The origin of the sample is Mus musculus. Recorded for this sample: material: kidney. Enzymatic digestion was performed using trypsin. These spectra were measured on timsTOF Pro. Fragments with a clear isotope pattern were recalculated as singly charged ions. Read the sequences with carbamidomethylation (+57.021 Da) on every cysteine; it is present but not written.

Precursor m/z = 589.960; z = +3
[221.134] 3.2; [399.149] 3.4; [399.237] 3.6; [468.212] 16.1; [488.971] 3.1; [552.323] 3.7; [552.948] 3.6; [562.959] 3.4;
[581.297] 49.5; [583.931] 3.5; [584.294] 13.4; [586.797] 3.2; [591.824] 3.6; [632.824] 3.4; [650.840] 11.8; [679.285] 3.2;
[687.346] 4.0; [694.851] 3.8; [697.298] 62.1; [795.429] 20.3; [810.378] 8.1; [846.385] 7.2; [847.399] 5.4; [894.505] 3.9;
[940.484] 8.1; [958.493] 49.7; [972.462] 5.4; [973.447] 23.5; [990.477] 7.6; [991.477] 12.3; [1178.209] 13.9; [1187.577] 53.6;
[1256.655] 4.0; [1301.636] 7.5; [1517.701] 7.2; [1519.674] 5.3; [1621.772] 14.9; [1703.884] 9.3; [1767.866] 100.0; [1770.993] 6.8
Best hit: EHMGEILYK[hydroxyisobutyryl]LSSM[Oxidation]K (confidence 0.40)
Precursor neutral mass: 1766.858 Da
What each peak is: 468.21 y4, 581.30 y5, 650.84 b10^2+, 679.29 b6-H2O, 697.30 b6, 795.43 y6, 810.38 b7, 940.48 y7-H2O, 958.49 y7, 973.45 b8, 1187.58 b9, 1621.77 b13, 1767.87 prec